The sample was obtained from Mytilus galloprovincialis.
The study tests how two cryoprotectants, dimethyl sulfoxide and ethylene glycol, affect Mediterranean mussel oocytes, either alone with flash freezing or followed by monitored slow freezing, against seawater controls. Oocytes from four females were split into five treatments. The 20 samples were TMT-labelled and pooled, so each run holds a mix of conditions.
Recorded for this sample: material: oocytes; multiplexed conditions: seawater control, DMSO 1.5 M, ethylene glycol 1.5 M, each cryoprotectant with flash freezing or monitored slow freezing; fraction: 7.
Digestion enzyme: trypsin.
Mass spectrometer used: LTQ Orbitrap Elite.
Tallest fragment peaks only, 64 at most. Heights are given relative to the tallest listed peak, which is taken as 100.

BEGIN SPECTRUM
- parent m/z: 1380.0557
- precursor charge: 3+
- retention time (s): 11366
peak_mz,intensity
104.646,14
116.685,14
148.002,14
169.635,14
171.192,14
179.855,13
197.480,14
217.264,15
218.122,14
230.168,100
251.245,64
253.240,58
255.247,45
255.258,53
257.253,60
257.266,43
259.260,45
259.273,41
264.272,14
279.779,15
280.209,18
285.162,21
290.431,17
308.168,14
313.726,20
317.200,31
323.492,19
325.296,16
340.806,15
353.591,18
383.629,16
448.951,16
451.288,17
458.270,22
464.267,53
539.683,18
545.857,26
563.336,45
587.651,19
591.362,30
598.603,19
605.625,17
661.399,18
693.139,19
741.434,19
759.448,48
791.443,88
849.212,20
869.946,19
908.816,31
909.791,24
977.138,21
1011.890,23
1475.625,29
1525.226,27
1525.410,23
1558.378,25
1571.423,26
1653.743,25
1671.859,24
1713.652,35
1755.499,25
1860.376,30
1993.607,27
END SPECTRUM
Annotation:
* 230.168 = intact tag
* 317.200 = b(1)
* 464.267 = b(2)
* 563.336 = b(3)
* 591.362 = y(3)
* 741.434 = y(5)-H2O
* 759.448 = y(5)
* 791.443 = b(5)
Top hit: [+229.1629]-SFVLDPGTMYDTEK[+229.1629]GPYPLGLDPIWQPATNK[+229.1629] (60%)
Neutral mass: 4137.145 Da